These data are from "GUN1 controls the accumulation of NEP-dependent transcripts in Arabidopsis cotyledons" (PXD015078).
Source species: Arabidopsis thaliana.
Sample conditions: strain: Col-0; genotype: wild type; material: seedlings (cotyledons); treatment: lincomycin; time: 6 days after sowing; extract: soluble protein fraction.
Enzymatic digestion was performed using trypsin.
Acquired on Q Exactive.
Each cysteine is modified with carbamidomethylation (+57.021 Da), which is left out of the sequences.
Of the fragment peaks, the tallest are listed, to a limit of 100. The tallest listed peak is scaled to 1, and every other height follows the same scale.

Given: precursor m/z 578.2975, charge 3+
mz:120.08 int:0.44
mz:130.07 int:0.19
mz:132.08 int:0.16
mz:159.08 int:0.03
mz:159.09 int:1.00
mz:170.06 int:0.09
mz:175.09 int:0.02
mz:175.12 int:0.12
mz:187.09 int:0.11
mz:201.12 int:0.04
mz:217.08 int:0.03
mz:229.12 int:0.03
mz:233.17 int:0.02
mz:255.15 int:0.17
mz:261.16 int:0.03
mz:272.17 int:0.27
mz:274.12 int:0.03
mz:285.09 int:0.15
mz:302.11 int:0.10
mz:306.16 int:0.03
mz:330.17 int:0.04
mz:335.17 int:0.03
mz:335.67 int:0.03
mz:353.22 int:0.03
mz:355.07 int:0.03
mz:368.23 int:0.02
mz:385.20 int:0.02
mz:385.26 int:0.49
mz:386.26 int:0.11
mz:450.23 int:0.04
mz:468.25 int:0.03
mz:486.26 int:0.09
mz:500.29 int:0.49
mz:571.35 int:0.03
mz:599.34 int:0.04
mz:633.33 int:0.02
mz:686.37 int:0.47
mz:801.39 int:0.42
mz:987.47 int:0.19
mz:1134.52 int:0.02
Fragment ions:
175.12  y1+ +R
272.17  y2+ +P
385.26  y3+ +L
500.29  y4+ +D
686.37  y5+ +W
801.39  y6+ +D
987.47  y7+ +W
486.26  b5+
599.34  b6+ +L
255.15  y2-NH3+
368.23  y3-NH3+
335.17  y5-NH3++
353.22  b4-H2O+
468.25  b5-H2O+
571.35  a6+
201.12  internal VT
217.08  internal TD
229.12  internal DL
233.17  internal LF-CO
261.16  internal LF
274.12  internal WD-CO
302.11  internal WD
330.17  internal TDL
120.08  F immonium
159.09  W immonium
Potential peptides:
1) LGVTDLFWDWDLPR	very high, 99%
PTMs: none
Calculated monoisotopic mass: 1731.8621 Da
Precursor error: +5.0 ppm
Explained intensity: 82%
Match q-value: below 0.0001